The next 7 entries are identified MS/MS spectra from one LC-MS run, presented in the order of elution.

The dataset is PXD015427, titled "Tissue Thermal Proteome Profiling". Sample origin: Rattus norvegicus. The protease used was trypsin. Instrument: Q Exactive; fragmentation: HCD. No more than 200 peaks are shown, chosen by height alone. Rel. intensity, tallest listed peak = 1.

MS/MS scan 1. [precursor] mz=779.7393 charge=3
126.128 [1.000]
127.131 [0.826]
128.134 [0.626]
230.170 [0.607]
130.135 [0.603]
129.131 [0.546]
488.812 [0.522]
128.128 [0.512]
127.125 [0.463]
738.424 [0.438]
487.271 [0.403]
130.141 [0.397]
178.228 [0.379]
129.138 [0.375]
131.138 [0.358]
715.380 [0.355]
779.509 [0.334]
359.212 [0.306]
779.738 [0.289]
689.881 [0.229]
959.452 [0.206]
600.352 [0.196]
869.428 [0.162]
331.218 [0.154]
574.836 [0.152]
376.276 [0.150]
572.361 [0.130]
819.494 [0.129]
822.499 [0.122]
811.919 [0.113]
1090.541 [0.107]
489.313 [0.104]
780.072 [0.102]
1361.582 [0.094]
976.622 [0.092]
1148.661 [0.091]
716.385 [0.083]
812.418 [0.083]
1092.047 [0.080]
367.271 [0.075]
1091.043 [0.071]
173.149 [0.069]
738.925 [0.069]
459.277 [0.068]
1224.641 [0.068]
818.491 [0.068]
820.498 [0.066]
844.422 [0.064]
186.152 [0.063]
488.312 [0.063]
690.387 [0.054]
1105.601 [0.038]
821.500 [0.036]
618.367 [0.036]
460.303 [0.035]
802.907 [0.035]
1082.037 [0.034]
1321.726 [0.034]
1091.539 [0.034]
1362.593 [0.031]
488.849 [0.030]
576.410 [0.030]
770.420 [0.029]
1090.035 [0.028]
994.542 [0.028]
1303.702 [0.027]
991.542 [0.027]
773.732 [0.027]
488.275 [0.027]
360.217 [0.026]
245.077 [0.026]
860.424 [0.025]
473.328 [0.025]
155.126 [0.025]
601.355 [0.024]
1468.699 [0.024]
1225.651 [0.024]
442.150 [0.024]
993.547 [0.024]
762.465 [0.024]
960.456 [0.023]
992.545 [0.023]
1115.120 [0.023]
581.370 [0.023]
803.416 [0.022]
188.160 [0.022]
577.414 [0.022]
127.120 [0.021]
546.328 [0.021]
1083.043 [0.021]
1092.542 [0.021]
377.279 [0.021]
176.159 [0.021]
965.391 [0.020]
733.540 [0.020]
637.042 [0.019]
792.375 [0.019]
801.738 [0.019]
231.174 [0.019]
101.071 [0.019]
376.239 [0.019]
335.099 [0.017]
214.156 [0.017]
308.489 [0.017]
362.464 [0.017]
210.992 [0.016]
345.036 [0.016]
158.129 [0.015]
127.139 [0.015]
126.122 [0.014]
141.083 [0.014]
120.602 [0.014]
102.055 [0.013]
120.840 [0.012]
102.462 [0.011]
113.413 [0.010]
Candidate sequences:
1. (tmt)-EQIN(deam)EDTEGDGGEK(tmt)K(tmt)	99%
Precursor error: +0.4 ppm | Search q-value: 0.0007
Peak labels: 126.128 [reporter ion] | 127.131 [reporter ion] | 128.134 [reporter ion] | 230.170 [whole tag] | 130.135 [reporter ion] | 129.131 [reporter ion] | 488.812 [y5(2+)] | 128.128 [reporter ion] | 127.125 [reporter ion] | 487.271 [b2] | 130.141 [reporter ion] | 129.138 [reporter ion] | 131.138 [reporter ion] | 715.380 [b4] | 359.212 [b1] | 779.738 [prec(3+)] | 689.881 [y9(2+)] | 959.452 [b6] | 600.352 [b3] | 869.428 [y12(2+)] | 331.218 [a1] | 574.836 [y7(2+)] | 376.276 [y1] | 572.361 [a3] | 811.919 [y11(2+)] | 489.313 [y5(2+) 13C] | 780.072 [prec(3+) 13C] | 1361.582 [b10] | 976.622 [y5] | 1148.661 [y7] | 716.385 [b4 13C] | 812.418 [y11(2+) 13C] | 367.271 [y2(2+)] | 459.277 [a2] | 844.422 [b5] | 690.387 [y9(2+) 13C] | 460.303 [y4(2+)] | 802.907 [y11-H2O(2+)] | 1362.593 [b10 13C] | 773.732 [prec-H2O(3+)] | 488.275 [b2 13C] | 360.217 [b1 13C] | 245.077 [int(N(deam)E)] | 860.424 [y12-H2O(2+)] | 601.355 [b3 13C] | 960.456 [b6 13C] | 803.416 [y11-H2O(2+) 13C] | 127.120 [reporter ion] | 546.328 [y6(2+)] | 377.279 [y1 13C] | 733.540 [y2] | 231.174 [whole tag 13C] | 101.071 [immonium Q] | 127.139 [reporter ion] | 126.122 [reporter ion] | 102.055 [immonium E]

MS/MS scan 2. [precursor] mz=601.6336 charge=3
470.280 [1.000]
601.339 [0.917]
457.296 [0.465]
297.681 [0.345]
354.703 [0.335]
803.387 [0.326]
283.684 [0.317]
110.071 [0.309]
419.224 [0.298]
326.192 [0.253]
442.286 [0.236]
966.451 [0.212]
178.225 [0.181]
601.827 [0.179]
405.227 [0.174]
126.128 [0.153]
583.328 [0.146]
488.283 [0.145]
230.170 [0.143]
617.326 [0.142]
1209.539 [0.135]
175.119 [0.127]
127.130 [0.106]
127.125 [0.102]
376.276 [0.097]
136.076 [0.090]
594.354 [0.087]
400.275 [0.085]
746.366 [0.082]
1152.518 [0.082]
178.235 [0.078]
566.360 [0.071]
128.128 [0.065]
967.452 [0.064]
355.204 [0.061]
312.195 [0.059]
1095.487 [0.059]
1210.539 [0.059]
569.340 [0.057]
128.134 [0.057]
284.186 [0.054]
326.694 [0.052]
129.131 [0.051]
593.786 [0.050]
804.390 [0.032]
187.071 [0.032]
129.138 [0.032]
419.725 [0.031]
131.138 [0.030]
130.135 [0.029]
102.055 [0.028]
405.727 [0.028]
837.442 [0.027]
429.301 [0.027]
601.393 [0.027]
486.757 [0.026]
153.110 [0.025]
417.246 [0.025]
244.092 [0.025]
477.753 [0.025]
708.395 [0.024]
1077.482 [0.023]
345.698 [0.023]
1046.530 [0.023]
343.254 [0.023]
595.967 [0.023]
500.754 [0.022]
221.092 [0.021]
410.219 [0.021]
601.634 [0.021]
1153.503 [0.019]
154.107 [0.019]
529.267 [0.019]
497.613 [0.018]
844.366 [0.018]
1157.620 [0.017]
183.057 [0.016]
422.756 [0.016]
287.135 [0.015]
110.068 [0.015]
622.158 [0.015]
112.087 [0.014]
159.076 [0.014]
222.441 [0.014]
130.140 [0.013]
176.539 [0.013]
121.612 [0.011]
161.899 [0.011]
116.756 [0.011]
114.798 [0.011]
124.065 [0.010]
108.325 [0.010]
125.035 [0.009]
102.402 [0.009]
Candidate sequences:
1. (tmt)-IGGHGGEYGEEALQ(deam)R	99%
Precursor error: -0.4 ppm | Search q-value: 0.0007
Peak labels: 457.296 [b3] | 297.681 [b4(2+)] | 354.703 [b6(2+)] | 803.387 [y7] | 110.071 [immonium H] | 419.224 [b7(2+)] | 326.192 [b5(2+)] | 966.451 [y8] | 126.128 [reporter ion] | 488.283 [y4] | 230.170 [whole tag] | 617.326 [y5] | 1209.539 [y11] | 175.119 [y1] | 127.130 [reporter ion] | 127.125 [reporter ion] | 136.076 [immonium Y] | 594.354 [b4] | 400.275 [b2] | 746.366 [y6] | 1152.518 [y10] | 566.360 [a4] | 128.128 [reporter ion] | 967.452 [y8 13C] | 355.204 [b6(2+) 13C] | 1095.487 [y9] | 1210.539 [y11 13C] | 128.134 [reporter ion] | 326.694 [b5(2+) 13C] | 129.131 [reporter ion] | 593.786 [b10(2+)] | 804.390 [y7 13C] | 187.071 [int(GE)] | 129.138 [reporter ion] | 419.725 [b7(2+) 13C] | 131.138 [reporter ion] | 130.135 [reporter ion] | 102.055 [immonium E] | 837.442 [b7] | 429.301 [a3] | 417.246 [y3] | 244.092 [int(GGE)] | 708.395 [b6] | 1077.482 [y9-H2O] | 345.698 [b6-H2O(2+)] | 343.254 [b1] | 500.754 [b8(2+)] | 221.092 [int(YG)] | 410.219 [b7-H2O(2+)] | 601.634 [prec(3+)] | 529.267 [b9(2+)] | 287.135 [y2-NH3] | 112.087 [immonium R-NH3] | 159.076 [int(GE-CO)] | 130.140 [reporter ion]

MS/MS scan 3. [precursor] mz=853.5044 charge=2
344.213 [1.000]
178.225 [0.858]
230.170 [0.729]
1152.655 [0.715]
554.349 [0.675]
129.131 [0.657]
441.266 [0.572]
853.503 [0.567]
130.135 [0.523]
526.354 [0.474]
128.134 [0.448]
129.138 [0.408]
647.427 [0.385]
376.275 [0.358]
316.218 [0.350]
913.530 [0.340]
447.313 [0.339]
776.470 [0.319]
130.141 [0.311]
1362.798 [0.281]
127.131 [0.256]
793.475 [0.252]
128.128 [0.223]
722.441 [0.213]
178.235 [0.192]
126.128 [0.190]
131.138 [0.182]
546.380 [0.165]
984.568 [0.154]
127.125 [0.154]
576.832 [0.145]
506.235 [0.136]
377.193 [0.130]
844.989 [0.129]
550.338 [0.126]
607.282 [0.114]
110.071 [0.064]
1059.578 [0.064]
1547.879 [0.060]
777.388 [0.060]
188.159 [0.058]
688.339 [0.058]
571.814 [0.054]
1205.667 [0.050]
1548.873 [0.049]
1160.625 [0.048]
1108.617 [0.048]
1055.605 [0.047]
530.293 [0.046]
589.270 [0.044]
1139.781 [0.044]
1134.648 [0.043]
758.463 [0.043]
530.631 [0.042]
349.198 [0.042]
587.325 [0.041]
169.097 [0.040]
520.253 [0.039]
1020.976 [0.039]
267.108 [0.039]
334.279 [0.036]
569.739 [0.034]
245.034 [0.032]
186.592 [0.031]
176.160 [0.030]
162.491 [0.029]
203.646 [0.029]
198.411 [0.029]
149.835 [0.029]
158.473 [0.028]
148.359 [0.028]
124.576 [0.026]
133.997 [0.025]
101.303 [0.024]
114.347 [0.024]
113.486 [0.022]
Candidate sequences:
1. (tmt)-NPLPAAHETVAK(tmt)	99%
Precursor error: +0.8 ppm | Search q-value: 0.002
Peak labels: 344.213 [b1] | 230.170 [whole tag] | 1152.655 [y9] | 554.349 [b3] | 129.131 [reporter ion] | 441.266 [b2] | 853.503 [prec(2+)] | 130.135 [reporter ion] | 526.354 [a3] | 128.134 [reporter ion] | 129.138 [reporter ion] | 647.427 [y4] | 376.275 [y1] | 316.218 [a1] | 913.530 [y6] | 447.313 [y2] | 776.470 [y5] | 130.141 [reporter ion] | 1362.798 [y11] | 127.131 [reporter ion] | 793.475 [b6] | 128.128 [reporter ion] | 722.441 [b5] | 126.128 [reporter ion] | 131.138 [reporter ion] | 546.380 [y3] | 984.568 [y7] | 127.125 [reporter ion] | 576.832 [y9(2+)] | 506.235 [int(PAAHE)] | 377.193 [int(PAAH)] | 844.989 [prec-NH3(2+)] | 607.282 [int(PAAHET)] | 110.071 [immonium H] | 1059.578 [b8] | 571.814 [b9-H2O(2+)] | 1160.625 [b9] | 1055.605 [y8] | 530.293 [b8(2+)] | 1134.648 [y9-H2O] | 758.463 [y5-H2O] | 587.325 [int(PLPAAH)] | 169.097 [int(PA)] | 267.108 [int(HE)]

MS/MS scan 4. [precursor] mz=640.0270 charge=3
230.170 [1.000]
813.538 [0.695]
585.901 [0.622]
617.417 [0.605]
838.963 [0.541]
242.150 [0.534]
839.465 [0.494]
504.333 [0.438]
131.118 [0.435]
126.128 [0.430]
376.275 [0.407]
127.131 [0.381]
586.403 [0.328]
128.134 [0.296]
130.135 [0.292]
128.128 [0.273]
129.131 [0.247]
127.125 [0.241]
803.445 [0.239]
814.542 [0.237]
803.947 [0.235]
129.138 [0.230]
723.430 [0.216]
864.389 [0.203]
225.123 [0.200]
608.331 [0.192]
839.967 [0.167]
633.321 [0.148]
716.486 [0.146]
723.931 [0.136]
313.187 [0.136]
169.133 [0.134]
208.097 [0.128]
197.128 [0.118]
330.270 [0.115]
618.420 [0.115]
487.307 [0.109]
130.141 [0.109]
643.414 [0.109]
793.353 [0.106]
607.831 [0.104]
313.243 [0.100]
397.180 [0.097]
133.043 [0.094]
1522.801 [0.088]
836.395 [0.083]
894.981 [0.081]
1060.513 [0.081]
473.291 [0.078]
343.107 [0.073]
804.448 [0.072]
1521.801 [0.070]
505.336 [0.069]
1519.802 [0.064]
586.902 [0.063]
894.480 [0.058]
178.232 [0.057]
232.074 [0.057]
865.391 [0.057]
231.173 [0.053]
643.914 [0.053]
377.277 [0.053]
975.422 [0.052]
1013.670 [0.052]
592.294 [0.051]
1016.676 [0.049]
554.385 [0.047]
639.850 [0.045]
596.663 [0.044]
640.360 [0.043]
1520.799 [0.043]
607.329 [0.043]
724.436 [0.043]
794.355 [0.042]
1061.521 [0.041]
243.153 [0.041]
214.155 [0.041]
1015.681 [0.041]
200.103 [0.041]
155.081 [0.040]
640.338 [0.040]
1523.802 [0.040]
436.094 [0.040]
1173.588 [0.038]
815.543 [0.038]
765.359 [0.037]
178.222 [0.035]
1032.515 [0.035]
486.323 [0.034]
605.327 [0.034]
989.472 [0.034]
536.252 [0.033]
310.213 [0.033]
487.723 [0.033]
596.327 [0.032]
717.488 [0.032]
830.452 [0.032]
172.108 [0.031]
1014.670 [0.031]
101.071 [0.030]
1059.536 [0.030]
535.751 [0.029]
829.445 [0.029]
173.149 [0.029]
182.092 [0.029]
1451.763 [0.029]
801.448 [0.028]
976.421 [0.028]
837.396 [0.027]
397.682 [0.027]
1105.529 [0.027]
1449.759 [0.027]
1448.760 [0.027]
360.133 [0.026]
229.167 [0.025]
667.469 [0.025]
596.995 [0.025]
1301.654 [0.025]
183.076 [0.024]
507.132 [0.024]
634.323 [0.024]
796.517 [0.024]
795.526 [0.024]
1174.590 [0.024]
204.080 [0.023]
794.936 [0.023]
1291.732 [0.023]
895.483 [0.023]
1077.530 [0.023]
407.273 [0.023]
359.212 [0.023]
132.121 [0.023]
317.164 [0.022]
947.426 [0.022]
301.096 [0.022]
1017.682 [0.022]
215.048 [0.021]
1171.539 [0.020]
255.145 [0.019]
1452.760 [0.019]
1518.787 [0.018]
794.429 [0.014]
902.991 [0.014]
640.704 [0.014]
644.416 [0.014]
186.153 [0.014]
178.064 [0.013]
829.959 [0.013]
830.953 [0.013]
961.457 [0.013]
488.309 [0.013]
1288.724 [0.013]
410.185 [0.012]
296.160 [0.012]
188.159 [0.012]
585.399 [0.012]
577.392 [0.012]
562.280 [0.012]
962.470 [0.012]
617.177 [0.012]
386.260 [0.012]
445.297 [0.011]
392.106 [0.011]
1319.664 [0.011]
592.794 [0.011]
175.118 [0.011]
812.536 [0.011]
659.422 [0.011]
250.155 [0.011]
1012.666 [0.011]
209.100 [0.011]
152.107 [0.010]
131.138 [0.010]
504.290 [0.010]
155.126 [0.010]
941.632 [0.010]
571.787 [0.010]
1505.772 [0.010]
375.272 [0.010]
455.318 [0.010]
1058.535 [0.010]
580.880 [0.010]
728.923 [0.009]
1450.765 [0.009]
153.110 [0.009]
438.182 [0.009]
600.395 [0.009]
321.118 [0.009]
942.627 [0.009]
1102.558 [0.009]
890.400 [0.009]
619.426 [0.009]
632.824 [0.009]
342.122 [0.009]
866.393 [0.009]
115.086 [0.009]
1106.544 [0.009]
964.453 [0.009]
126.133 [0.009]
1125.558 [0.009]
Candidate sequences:
1. LQAC(cam)C(cam)DK(tmt)PVLQK(tmt)	99%
Precursor error: +0.5 ppm | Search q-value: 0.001
Peak labels: 230.170 [whole tag] | 813.538 [y5] | 585.901 [y6(2+)] | 617.417 [y3] | 838.963 [y10(2+)] | 242.150 [b2] | 839.465 [y10(2+) 13C] | 504.333 [y2] | 126.128 [reporter ion] | 376.275 [y1] | 127.131 [reporter ion] | 586.403 [y6(2+) 13C] | 128.134 [reporter ion] | 130.135 [reporter ion] | 128.128 [reporter ion] | 129.131 [reporter ion] | 127.125 [reporter ion] | 803.445 [y9(2+)] | 814.542 [y5 13C] | 803.947 [y9(2+) 13C] | 129.138 [reporter ion] | 723.430 [y8(2+)] | 225.123 [b2-NH3] | 839.967 [y10(2+) 13C2] | 633.321 [int(C(cam)DK(tmt))] | 716.486 [y4] | 723.931 [y8(2+) 13C] | 313.187 [b3] | 169.133 [int(PV-CO)] | 197.128 [int(PV)] | 618.420 [y3 13C] | 487.307 [y2-NH3] | 130.141 [reporter ion] | 643.414 [y7(2+)] | 793.353 [int(C(cam)C(cam)DK(tmt))] | 133.043 [immonium C(cam)] | 894.981 [y11-NH3(2+) 13C] | 473.291 [int(DK(tmt))] | 804.448 [y9(2+) 13C2] | 505.336 [y2 13C] | 586.902 [y6(2+) 13C2] | 894.480 [y11-NH3(2+)] | 232.074 [int(AC(cam))] | 231.173 [whole tag 13C] | 643.914 [y7(2+) 13C] | 377.277 [y1 13C] | 554.385 [int(K(tmt)PV)] | 724.436 [y8(2+) 13C2] | 794.355 [int(C(cam)C(cam)DK(tmt)) 13C] | 243.153 [b2 13C] | 214.155 [a2] | 200.103 [int(QA)] | 436.094 [int(C(cam)C(cam)D)] | 815.543 [y5 13C2] | 486.323 [y2-H2O] | 310.213 [int(PVL)] | 717.488 [y4 13C] | 830.452 [y10-NH3(2+)] | 172.108 [int(QA-CO)] | 101.071 [immonium Q] | 1105.529 [b7] | 360.133 [int(QAC(cam))] | 667.469 [int(K(tmt)PVL)] | 1301.654 [b9] | 507.132 [int(AC(cam)C(cam)D)] | 634.323 [int(C(cam)DK(tmt)) 13C] | 796.517 [y5-NH3] | 204.080 [int(AC(cam)-CO)] | 794.936 [y9-NH3(2+)] | 895.483 [y11-NH3(2+) 13C2] | 1077.530 [a7] | 407.273 [y5(2+)] | 902.991 [y11(2+)] | 644.416 [y7(2+) 13C2] | 829.959 [y10-H2O(2+)] | 830.953 [y10-NH3(2+) 13C] | 488.309 [y2-NH3 13C] | 296.160 [b3-NH3] | 577.392 [y6-NH3(2+)] | 445.297 [int(DK(tmt)-CO)] | 392.106 [int(AC(cam)C(cam))] | 131.138 [reporter ion] | 455.318 [int(K(tmt)P)] | 600.395 [y3-NH3] | 619.426 [y3 13C2] | 126.133 [reporter ion]

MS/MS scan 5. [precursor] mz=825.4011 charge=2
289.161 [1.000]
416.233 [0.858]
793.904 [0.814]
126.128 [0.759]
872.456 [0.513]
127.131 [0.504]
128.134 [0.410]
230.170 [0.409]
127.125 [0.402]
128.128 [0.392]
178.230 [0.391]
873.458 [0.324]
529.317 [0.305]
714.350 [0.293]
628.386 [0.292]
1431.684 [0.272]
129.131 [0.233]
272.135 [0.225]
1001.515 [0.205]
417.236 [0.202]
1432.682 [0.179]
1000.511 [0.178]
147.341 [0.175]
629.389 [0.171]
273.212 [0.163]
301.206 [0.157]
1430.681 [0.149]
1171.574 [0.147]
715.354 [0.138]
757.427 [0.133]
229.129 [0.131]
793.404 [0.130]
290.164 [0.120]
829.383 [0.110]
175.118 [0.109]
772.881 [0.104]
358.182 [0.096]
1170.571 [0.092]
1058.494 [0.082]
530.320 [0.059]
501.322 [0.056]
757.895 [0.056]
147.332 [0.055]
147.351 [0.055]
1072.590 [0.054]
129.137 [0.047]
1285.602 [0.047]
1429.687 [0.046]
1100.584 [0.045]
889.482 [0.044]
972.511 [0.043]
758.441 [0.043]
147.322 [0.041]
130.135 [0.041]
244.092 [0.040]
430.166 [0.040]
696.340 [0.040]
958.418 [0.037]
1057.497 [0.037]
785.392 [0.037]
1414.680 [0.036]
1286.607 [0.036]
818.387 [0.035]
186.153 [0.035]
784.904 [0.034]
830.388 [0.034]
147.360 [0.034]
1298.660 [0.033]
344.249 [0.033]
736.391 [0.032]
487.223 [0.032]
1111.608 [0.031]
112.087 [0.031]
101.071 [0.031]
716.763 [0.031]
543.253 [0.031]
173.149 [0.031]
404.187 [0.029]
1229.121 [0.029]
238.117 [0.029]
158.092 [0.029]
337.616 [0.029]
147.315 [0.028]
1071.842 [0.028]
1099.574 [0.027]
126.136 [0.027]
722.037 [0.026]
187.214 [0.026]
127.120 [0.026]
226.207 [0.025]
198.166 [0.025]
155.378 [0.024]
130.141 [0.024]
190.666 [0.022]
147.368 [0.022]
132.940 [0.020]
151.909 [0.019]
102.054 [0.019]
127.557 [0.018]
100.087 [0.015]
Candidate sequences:
1. (tmt)-ADIVEN(deam)QVM(ox)DNR	99%
Precursor error: -3.2 ppm | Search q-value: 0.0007
Peak labels: 289.161 [y2] | 416.233 [b2] | 126.128 [reporter ion] | 872.456 [b6] | 127.131 [reporter ion] | 128.134 [reporter ion] | 230.170 [whole tag] | 127.125 [reporter ion] | 128.128 [reporter ion] | 873.458 [b6 13C] | 529.317 [b3] | 714.350 [y6-CH4SO] | 628.386 [b4] | 129.131 [reporter ion] | 272.135 [y2-NH3] | 1001.515 [b7 13C] | 417.236 [b2 13C] | 1000.511 [b7] | 629.389 [b4 13C] | 273.212 [a1] | 301.206 [b1] | 715.354 [y6-CH4SO 13C] | 757.427 [b5] | 793.404 [prec-CH4SO(2+)] | 290.164 [y2 13C] | 829.383 [y7-CH4SO] | 175.118 [y1] | 1170.571 [y10-CH4SO] | 530.320 [b3 13C] | 501.322 [a3] | 129.137 [reporter ion] | 1285.602 [y11-CH4SO] | 972.511 [a7] | 130.135 [reporter ion] | 244.092 [int(N(deam)Q)] | 958.418 [y8-CH4SO] | 1286.607 [y11-CH4SO 13C] | 830.388 [y7-CH4SO 13C] | 487.223 [y4-CH4SO] | 112.087 [immonium R-NH3] | 101.071 [immonium Q] | 404.187 [y3] | 158.092 [y1-NH3] | 1099.574 [b8] | 126.136 [reporter ion] | 127.120 [reporter ion] | 130.141 [reporter ion] | 102.054 [immonium E]

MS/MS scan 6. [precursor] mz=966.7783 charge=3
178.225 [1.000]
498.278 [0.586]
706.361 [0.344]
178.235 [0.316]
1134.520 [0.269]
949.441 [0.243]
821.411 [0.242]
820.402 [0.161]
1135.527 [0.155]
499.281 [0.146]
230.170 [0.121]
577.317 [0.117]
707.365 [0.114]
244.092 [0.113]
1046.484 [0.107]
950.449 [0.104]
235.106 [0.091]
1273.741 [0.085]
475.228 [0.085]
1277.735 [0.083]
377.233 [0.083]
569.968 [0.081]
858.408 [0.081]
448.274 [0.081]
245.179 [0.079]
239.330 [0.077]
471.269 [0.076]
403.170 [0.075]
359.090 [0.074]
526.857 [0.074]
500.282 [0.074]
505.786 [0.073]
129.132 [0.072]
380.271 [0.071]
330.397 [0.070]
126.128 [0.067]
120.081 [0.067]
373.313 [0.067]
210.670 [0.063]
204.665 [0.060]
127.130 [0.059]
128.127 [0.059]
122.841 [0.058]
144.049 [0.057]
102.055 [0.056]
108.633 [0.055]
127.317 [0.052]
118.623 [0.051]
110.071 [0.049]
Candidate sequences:
1. (tmt)-FAEENEANLVDFEDTSSASN(deam)SHVR	90%
Precursor error: -0.8 ppm
Peak labels: 498.278 [y4] | 706.361 [b4] | 1134.520 [b8] | 949.441 [b6] | 820.402 [b5] | 1135.527 [b8 13C] | 499.281 [y4 13C] | 230.170 [whole tag] | 577.317 [b3] | 707.365 [b4 13C] | 1046.484 [y10] | 950.449 [b6 13C] | 377.233 [b1] | 858.408 [y8] | 448.274 [b2] | 500.282 [y4 13C2] | 129.132 [reporter ion] | 126.128 [reporter ion] | 120.081 [immonium F] | 127.130 [reporter ion] | 128.127 [reporter ion] | 102.055 [immonium E] | 110.071 [immonium H]

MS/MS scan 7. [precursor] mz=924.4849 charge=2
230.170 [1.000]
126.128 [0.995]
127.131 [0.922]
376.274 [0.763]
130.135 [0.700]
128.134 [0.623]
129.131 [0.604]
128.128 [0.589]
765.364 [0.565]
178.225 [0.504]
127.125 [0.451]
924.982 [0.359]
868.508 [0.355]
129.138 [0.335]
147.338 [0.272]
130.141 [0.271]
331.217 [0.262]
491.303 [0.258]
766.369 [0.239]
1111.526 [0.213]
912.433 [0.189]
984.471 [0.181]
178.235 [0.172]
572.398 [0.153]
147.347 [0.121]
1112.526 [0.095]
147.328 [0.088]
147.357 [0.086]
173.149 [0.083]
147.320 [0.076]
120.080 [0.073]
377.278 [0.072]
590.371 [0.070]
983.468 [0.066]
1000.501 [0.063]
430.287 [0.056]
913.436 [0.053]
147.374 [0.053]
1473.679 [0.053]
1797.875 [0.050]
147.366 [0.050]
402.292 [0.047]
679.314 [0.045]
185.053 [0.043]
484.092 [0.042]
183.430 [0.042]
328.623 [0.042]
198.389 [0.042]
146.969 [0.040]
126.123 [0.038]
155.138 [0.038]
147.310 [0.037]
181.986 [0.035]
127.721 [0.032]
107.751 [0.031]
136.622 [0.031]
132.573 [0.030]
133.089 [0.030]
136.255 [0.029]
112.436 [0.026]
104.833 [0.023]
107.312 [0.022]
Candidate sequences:
1. (tmt)-TVM(diox)GDFAQFVDK(tmt)	90%
Precursor error: +0.6 ppm | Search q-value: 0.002
Peak labels: 230.170 [whole tag] | 126.128 [reporter ion] | 127.131 [reporter ion] | 376.274 [y1] | 130.135 [reporter ion] | 128.134 [reporter ion] | 129.131 [reporter ion] | 128.128 [reporter ion] | 765.364 [b5] | 127.125 [reporter ion] | 129.138 [reporter ion] | 130.141 [reporter ion] | 331.217 [b1] | 491.303 [y2] | 766.369 [b5 13C] | 1111.526 [b8] | 912.433 [b6] | 1112.526 [b8 13C] | 120.080 [immonium F] | 377.278 [y1 13C] | 590.371 [y3] | 983.468 [b7] | 430.287 [b2] | 913.436 [b6 13C] | 402.292 [a2] | 126.123 [reporter ion]